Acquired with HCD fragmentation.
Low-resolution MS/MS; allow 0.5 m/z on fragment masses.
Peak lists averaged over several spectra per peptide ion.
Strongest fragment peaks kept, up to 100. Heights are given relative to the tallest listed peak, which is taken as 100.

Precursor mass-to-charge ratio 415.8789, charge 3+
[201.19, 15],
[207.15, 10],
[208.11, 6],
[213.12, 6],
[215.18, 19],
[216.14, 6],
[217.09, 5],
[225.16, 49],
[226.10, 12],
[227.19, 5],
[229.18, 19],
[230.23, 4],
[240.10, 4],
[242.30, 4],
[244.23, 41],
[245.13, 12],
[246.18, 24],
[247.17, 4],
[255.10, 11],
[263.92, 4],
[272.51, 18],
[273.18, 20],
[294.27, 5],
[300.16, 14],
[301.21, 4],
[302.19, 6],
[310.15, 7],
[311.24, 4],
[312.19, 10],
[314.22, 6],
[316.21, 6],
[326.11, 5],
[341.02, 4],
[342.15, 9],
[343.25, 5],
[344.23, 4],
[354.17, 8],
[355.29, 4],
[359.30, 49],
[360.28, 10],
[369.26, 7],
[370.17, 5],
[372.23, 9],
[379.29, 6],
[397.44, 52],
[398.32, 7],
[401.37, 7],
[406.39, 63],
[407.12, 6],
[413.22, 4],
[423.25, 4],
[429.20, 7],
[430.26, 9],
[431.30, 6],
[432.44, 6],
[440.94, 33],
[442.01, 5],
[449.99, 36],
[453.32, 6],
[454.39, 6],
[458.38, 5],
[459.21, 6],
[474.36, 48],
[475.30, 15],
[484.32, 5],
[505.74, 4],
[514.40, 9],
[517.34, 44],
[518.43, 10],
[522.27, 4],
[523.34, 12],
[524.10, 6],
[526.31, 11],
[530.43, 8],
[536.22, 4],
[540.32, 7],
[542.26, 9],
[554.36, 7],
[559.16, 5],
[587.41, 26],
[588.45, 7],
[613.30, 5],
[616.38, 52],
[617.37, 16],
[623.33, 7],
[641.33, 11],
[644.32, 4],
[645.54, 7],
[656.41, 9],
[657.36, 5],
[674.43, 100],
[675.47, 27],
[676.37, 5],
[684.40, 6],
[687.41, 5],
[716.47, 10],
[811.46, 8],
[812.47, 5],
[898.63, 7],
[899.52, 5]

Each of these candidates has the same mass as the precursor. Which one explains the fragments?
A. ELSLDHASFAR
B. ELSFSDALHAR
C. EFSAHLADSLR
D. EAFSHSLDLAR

D = EAFSHSLDLAR.

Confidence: 99%
Assigned peaks: y2 (246.18) | y3 (359.30) | y4 (474.36) | y5 (587.41) | y6 (674.43) | y7 (811.46) | y7++ (406.39) | y8++ (449.99) | y9++ (523.34) | b2 (201.19) | y2-NH3 (229.18) | y6-H2O (656.41) | y9-H2O++ (514.40) | b6-H2O (641.33) | y3 isotope (360.28) | y4 isotope (475.30) | y5 isotope (588.45) | y6 isotope (675.47) | y7 isotope (812.47)